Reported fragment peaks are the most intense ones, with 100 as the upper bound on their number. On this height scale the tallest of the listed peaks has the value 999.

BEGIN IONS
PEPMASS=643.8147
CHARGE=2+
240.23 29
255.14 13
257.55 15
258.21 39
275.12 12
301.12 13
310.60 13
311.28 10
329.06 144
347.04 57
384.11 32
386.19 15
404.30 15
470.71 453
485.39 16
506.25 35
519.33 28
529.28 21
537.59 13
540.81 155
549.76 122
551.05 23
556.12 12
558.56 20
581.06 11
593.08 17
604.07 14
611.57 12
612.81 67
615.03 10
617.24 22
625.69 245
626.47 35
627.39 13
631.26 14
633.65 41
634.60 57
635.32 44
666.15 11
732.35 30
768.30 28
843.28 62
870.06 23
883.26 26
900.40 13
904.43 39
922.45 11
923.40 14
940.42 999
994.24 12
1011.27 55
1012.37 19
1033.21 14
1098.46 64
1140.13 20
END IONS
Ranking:
1) TSSAPPNLDEQK (confidence 0.99)
Formula: C53H87N15O22 | Calculated monoisotopic mass: 1285.6150 Da | Precursor mass error: -0.1 ppm | Bond coverage: 6 of 11 | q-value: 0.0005 | Protein: Eukaryotic translation initiation factor 4G (Os07g0555200, B9FXV5) | Organism: Oryza sativa | Neutral mass: 1285.615 Da
Annotation:
- 329.06: b4-H2O
- 347.04: b4
- 470.71: y8++
- 506.25: y9++
- 519.33: y4
- 540.81: y10-H2O++ or b6
- 549.76: y10++
- 768.30: b8
- 843.28: y7
- 883.26: b9
- 940.42: y8
- 1011.27: y9
- 1098.46: y10

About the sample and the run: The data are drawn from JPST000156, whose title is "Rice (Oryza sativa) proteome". Organism(s): Oryza sativa. Experimental condition: material: undifferentiated cultured cells; extract: tryptic digest; fraction: SCX fraction 1. The digestion used trypsin. Measurements were performed with LTQ Orbitrap as the instrument. The fragment scans are low resolution (about ±0.5 m/z).